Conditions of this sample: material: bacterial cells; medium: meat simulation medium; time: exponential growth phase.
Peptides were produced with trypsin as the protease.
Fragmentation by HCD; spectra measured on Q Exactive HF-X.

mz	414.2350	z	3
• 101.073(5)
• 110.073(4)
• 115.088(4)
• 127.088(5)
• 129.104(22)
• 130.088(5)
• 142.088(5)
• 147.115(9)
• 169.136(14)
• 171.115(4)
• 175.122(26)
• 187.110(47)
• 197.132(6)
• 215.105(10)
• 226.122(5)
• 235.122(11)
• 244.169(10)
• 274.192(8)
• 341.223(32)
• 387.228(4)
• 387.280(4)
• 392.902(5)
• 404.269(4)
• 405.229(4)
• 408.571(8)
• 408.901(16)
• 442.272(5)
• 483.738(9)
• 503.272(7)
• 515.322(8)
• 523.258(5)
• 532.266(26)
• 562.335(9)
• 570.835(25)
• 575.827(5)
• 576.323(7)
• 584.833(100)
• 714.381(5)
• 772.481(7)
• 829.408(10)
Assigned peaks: y1 +K at 147.12, y2 +P at 244.17, y3 +P at 341.22, y3^2+ at 171.12, y4 +T at 442.27, b4 at 503.27, y1-H2O at 129.10, y1-NH3 at 130.09, prec-CH4SO^3+ at 392.90, immonium Q at 101.07
Plausible peptides:
- M(ox)NKLPQATPPK (90%)
Modifications: oxidation on M1; Molecular formula: C54H93N15O16S; Calculated monoisotopic mass: 1239.6645 Da; Explained intensity: 21%; Bond coverage: 5 of 10; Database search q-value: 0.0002; Neutral mass: 1239.683 Da